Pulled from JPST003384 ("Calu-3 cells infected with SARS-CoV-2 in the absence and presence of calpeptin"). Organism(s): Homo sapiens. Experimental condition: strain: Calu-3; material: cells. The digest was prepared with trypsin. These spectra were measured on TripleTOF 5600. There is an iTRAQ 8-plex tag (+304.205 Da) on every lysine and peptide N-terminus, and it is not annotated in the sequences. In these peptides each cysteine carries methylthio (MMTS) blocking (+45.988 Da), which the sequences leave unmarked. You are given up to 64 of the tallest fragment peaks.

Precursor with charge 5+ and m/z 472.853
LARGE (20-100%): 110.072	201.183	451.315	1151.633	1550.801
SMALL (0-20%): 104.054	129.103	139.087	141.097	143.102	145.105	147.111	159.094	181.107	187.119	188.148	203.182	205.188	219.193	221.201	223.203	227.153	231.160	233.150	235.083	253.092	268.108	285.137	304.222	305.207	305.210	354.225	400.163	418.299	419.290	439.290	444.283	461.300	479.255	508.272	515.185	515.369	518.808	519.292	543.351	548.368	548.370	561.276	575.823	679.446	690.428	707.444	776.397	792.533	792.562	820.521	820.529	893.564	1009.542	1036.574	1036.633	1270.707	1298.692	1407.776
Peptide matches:
* RVFITDDFHDMMPK 99%
Formula: C92[13C]14H166N26[15N]2O28S2; Theoretical neutral mass: 2359.2278 Da; Matched intensity: 66%; Bonds covered: 12 of 13; From protein: Endoplasmin (HSP90B1, P14625); Position in protein: 415-428
Peak annotations:
* 451.32 = y1
* 548.37 = y2
* 231.16 = b1++
* 707.44 = b3
* 354.23 = b3++
* 820.53 = b4
* 461.30 = b5++
* 518.81 = b6++
* 1151.63 = b7
* 1298.69 = b8
* 479.26 = b9+++
* 1550.80 = b10
* 561.28 = b11+++
* 543.35 = b2-NH3
* 690.43 = b3-NH3
* 679.45 = a3
* 792.53 = a4
* 1270.71 = a8
* 253.09 = HD internal
* 515.19 = DDFH internal
* 104.05 = imm M
* 110.07 = imm H
* 305.21 = intact tag